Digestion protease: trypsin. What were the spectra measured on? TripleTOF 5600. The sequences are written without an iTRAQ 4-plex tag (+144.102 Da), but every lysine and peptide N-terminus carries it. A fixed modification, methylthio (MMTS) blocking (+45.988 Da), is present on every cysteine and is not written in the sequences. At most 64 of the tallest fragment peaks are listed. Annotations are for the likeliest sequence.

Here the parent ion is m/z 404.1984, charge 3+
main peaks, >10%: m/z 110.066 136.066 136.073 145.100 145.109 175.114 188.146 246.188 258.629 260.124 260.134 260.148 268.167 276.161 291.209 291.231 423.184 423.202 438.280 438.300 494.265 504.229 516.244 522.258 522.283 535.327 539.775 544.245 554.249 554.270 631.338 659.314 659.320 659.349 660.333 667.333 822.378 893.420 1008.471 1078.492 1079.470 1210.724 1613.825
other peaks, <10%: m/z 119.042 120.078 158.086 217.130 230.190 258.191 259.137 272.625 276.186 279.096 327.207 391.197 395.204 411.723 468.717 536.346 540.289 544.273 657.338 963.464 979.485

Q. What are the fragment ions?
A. y1 175.114, y2 276.161, y3 391.197, y4 554.249, y5 667.333, b1 258.191, b3 544.245, b3++ 272.625, b4 657.338, y2-NH3 259.137, a3 516.244, imm(Y) 136.073, tag ion 145.109

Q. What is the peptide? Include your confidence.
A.
  LCHIYDTR - 99%
Looks chimeric with: DYVHYANAPFK, 4+, precursor 403.96. Ions: y2 438.280, y3 535.327, b4 659.320, b5 822.378, b6 893.420, b8 1078.492